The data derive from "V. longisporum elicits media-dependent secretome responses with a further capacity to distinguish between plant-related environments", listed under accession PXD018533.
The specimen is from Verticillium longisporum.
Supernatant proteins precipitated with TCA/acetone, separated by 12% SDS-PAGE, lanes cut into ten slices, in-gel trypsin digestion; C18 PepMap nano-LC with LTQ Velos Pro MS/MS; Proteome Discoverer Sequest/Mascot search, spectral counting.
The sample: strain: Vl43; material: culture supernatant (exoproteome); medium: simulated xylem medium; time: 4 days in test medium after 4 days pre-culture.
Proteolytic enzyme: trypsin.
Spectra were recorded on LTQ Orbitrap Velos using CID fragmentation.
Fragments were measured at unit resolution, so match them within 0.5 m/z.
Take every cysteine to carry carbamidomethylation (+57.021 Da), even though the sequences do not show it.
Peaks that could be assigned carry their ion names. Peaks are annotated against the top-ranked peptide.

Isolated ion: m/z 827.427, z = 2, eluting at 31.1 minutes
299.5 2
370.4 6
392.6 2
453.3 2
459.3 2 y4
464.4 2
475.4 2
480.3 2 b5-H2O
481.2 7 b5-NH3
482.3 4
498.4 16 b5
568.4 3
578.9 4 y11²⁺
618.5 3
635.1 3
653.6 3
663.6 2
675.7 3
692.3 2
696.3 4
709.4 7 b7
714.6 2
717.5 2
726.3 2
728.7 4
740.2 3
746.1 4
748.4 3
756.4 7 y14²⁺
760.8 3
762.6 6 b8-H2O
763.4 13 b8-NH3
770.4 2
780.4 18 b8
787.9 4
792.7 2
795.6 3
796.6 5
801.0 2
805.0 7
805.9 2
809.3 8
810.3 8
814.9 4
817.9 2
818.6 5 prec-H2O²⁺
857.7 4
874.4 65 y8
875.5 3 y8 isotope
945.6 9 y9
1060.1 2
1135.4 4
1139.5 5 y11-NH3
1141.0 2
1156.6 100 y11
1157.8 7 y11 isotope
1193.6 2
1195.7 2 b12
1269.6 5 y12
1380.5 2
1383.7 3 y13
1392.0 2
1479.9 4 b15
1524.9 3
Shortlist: {"AAQNLPNAPGNFNAVR": 0.99}
Modifications: none | Molecular formula: C71H112N24O22 | Calculated mass: 1652.8383 Da | Backbone bonds with an ion: 8 of 15 | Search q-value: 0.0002 | Measured neutral mass: 1652.839 Da